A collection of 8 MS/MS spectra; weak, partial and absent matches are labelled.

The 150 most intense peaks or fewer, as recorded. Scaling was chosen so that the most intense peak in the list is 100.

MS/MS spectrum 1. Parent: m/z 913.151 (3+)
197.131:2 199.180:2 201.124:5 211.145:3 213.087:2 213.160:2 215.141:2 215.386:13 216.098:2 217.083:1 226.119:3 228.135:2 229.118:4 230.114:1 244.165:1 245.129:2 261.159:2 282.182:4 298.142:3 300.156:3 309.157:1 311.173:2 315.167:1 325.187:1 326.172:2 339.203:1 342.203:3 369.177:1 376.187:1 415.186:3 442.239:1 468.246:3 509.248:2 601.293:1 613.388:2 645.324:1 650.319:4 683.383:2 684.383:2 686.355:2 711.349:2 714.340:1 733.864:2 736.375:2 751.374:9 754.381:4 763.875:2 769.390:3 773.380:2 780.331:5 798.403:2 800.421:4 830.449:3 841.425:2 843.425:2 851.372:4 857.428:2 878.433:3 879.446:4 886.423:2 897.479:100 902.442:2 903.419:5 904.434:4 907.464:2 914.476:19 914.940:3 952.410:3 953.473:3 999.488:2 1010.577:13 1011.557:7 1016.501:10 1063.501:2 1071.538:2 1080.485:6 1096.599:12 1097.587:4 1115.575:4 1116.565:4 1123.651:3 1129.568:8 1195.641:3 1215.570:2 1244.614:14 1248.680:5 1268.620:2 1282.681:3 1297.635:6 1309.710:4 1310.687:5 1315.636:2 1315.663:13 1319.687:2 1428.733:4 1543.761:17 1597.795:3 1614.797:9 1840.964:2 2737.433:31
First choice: unknown

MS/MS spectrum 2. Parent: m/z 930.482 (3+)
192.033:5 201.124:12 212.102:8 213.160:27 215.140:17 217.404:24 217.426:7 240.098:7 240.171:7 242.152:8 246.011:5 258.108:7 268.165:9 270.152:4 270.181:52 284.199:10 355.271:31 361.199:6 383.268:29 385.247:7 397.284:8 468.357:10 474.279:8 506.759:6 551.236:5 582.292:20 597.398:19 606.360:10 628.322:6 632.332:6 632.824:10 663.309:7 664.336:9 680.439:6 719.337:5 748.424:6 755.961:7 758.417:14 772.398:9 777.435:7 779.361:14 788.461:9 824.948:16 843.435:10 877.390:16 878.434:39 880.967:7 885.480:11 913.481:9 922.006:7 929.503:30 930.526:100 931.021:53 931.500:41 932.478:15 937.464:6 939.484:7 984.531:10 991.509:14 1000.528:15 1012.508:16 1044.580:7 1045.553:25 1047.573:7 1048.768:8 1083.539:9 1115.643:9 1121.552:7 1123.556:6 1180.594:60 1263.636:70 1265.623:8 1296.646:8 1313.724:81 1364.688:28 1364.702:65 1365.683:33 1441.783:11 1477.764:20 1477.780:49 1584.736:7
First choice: no peptide assigned

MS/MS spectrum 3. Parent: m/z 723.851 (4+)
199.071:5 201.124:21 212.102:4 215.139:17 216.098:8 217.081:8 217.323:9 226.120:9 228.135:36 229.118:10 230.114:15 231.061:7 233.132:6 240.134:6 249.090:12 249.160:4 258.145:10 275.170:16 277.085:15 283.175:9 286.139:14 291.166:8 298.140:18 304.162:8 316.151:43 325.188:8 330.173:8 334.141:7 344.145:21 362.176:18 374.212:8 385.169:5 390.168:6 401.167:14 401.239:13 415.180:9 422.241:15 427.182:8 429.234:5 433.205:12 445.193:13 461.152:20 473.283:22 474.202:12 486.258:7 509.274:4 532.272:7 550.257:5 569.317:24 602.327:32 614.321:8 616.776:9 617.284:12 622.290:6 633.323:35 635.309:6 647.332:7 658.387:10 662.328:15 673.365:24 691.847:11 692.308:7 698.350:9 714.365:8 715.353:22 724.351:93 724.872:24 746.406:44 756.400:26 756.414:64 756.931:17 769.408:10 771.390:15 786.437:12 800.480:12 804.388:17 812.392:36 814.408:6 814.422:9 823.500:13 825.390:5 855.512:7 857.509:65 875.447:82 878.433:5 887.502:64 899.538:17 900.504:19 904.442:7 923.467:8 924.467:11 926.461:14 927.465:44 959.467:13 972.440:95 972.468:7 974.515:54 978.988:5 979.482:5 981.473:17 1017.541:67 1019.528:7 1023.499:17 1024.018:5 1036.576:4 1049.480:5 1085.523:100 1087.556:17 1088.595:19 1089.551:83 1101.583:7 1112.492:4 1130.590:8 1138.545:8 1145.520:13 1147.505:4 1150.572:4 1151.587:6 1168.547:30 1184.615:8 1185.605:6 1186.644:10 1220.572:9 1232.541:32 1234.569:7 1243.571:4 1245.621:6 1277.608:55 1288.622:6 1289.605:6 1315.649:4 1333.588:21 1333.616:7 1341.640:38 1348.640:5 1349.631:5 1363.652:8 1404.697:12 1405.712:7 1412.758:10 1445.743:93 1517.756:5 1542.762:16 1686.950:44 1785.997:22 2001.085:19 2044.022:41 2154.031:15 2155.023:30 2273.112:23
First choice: no confident match

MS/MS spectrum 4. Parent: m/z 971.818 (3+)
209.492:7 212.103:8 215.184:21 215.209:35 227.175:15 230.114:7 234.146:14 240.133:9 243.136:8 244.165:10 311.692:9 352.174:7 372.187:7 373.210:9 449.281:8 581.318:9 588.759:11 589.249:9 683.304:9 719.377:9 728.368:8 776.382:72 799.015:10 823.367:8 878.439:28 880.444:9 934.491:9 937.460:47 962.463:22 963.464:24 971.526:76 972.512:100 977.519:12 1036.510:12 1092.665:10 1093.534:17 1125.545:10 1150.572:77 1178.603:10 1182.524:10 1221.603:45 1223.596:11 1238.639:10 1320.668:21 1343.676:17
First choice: no confident match

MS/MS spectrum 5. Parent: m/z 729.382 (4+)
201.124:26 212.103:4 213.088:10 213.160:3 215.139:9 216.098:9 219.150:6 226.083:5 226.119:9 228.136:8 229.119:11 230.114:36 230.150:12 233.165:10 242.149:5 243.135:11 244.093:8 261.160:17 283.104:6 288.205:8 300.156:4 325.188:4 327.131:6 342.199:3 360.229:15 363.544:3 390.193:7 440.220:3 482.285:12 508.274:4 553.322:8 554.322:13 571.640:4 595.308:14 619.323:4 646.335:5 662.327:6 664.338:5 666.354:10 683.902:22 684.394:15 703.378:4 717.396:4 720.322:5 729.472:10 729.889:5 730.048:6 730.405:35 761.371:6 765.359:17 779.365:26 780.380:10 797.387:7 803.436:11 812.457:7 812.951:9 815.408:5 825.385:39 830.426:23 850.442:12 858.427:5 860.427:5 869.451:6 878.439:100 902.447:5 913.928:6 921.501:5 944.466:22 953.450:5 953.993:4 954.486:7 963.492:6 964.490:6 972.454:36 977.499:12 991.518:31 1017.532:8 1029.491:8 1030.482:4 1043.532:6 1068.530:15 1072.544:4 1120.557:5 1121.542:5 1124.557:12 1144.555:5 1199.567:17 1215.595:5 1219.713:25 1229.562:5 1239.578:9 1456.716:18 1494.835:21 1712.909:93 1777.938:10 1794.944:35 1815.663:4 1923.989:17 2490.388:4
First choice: unassigned

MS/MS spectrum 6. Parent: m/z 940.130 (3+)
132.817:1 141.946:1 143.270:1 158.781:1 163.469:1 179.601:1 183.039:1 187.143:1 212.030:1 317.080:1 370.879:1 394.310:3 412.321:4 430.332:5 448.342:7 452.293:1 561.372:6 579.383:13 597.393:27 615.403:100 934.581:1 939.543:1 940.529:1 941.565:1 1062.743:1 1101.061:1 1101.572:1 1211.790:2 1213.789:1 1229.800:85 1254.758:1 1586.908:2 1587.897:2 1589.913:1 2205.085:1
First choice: no peptide assigned

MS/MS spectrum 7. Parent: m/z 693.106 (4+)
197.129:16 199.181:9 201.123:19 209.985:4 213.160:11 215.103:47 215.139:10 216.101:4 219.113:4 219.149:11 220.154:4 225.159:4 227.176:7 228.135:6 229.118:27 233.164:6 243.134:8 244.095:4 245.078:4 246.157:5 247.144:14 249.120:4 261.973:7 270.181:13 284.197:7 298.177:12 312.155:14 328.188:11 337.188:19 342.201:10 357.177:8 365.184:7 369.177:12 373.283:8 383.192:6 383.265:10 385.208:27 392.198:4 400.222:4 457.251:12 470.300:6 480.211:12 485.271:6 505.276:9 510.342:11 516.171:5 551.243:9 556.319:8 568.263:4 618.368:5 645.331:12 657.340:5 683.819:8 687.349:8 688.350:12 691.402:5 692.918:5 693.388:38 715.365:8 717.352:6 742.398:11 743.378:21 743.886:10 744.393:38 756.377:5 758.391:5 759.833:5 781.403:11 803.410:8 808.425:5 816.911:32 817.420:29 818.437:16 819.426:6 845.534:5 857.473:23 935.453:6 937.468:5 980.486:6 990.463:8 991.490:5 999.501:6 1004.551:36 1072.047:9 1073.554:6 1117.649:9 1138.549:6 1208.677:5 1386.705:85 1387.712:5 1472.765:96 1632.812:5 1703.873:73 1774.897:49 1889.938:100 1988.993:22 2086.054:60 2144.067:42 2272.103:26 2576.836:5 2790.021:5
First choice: DVLGIEGPVDAAFVC(+57.02)EDHHVVHIIK - near certain, 99%
Mods: carbamidomethylation on C15; Matched intensity: 54%; Cleavages seen: 16 of 24
What each peak is: 373.28 y3, 510.34 y4, 845.53 y7, 1386.71 y11, 743.38 y12++, 1632.81 y13, 816.91 y13++, 1703.87 y14, 1774.90 y15, 1889.94 y16, 1988.99 y17, 2086.05 y18, 1072.05 y19++, 2272.10 y20, 215.10 b2, 328.19 b3, 385.21 b4, 781.40 b8, 1208.68 y10-H2O, 197.13 PV internal, 199.18 II-CO internal, 213.16 VL internal, 215.14 IE-CO internal, 219.11 AF internal, 219.15 FV-CO internal, 227.18 II internal, 243.13 IE internal, 245.08 ED internal, 247.14 FV internal, 270.18 VLG internal, 284.20 LGI internal, 312.16 PVD internal, 357.18 GIEG internal, 369.18 GPVD internal, 383.19 EGPV internal, 383.27 VLGI internal, 220.15 FV-CO internal isotope, 743.89 y12++ isotope, 817.42 y13++ isotope, 1387.71 y11 isotope

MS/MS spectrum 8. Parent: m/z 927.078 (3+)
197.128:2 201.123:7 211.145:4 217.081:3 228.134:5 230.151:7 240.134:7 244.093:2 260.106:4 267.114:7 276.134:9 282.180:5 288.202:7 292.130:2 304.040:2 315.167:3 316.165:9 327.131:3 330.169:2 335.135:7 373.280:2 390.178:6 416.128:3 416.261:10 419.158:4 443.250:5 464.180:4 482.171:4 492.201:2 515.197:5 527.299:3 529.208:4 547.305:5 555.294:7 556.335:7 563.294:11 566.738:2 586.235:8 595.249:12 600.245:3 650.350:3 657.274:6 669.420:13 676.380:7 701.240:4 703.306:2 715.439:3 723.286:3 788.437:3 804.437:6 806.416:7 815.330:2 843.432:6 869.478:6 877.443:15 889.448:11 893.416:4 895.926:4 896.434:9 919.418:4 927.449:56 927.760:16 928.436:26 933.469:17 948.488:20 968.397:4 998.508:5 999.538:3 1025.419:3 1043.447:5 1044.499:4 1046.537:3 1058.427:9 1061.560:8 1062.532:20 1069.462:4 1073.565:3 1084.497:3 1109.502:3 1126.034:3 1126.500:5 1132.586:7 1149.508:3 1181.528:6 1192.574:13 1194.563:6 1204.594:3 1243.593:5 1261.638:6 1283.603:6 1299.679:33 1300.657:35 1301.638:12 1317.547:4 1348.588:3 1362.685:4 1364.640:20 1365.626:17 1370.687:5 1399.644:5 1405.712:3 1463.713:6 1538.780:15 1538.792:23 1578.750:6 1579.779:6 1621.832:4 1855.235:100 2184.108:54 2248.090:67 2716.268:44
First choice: YGNM(+15.99)LNGYQMQVGNMEEQLM(+15.99)QLR - very likely, 90%
Mods: oxidation on M4 and oxidation on M20; Matched intensity: 13%; Cleavages seen: 12 of 22
What each peak is: 288.20 y2, 416.26 y3, 563.29 y4, 676.38 y5, 804.44 y6, 933.47 y7, 1062.53 y8, 1364.64 y11, 1463.71 y12, 335.14 b3, 482.17 b4, 595.25 b5, 869.48 y7-CH4SO, 1044.50 y8-H2O, 1084.50 y18-NH3++

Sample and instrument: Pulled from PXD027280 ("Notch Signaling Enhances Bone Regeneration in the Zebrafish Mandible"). The specimen is from Danio rerio. The study asks how Notch signaling affects bone regeneration after mandibular injury in zebrafish, using pharmacological Notch inhibition and conditional transgenic Notch stimulation. Proteomics of the regenerating mandible tissue was used to examine how Notch shapes the metabolic landscape of the callus. The sample was digested using trypsin. Instrument for these spectra: Q Exactive HF. Fragment m/z values are singly charged equivalents where a charge could be assigned, and as recorded otherwise.